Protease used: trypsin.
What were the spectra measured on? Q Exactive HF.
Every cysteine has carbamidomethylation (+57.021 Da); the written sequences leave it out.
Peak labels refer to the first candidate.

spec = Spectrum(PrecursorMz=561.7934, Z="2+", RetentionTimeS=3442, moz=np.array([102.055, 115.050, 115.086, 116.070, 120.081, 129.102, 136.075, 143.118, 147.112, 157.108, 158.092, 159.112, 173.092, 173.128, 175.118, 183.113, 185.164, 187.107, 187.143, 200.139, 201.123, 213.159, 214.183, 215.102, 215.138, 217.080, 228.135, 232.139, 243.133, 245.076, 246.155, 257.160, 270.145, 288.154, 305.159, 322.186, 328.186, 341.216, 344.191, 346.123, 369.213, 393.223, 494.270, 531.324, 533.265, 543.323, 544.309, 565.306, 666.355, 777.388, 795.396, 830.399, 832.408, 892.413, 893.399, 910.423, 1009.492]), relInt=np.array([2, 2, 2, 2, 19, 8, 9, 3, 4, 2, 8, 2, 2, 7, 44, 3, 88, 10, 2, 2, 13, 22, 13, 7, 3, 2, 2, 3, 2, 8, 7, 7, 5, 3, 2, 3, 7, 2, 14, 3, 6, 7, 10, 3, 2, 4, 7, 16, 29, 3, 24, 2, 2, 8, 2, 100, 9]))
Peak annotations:
y1	175.118
y2	322.186
y3	393.223
y4	494.270
y5	565.306
y6	666.355
y7	795.396
y8	910.423
y9	1009.492
b2	213.159
b3	328.186
y1-H2O	157.108
y1-NH3	158.092
y2-NH3	305.159
y7-H2O	777.388
y8-H2O	892.413
y8-NH3	893.399
a2	185.164
TA internal	173.092
VN(deam)-CO internal	187.107
VN(deam) internal	215.102
N(deam)E-CO internal	217.080
N(deam)E internal	245.076
N(deam)ET internal	346.123
imm E	102.055
imm F	120.081
Match: LVN(deam)ETATAFR (prob. 99%)
Modified residues: deamidation on N3
Mass error: +0.5 ppm
Intensity explained: 75%
Cleavages seen: 9 of 9
From protein: Di-N-acetylchitobiase (Ctbs, A0A2B4SWQ4)
Precursor neutral mass: 1121.572 Da
Stretches of unproven order: none